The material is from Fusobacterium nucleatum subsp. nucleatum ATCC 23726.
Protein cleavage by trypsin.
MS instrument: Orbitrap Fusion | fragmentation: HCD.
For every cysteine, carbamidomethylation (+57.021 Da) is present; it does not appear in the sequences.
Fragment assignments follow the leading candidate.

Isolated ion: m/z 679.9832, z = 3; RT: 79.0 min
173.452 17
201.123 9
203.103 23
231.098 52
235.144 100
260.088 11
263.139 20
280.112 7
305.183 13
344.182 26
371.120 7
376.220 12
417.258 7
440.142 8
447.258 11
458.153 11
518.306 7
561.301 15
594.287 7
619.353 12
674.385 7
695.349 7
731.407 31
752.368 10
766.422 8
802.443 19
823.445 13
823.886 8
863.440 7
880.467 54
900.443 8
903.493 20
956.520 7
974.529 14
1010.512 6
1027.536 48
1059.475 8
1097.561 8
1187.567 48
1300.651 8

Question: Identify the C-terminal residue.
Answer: K, lysine.

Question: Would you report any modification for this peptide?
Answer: No, none.

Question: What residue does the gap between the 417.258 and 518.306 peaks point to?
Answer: The gap amounts to 101.048; the matching residue is threonine (T) at residue mass 101.048.

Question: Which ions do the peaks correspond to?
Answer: y3 = 417.258, y4 = 518.306, y5 = 619.353, y6 = 766.422, y7 = 823.445, y8 = 880.467, y9 = 1027.536, y10 = 1187.567, y10²⁺ = 594.287, y11 = 1300.651, y15²⁺ = 823.886, b2 = 263.139, y8-NH3 = 863.440, y9-NH3 = 1010.512, a2 = 235.144, internal-SL = 201.123, internal-TT = 203.103, internal-SGD = 260.088

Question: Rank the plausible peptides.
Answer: YVESGDSLCFGGFTTNRK (firm)

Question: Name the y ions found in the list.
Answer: y3, y4, y5, y6, y7, y8, y9, y10, y11 and y15.

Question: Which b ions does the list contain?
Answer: b2.

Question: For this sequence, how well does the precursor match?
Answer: We calculate m/z 679.9827, so the error is +0.8 ppm.

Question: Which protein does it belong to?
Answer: Glutaconate CoA-transferase subunit A (gctA, D5RC25), residues 14 to 31.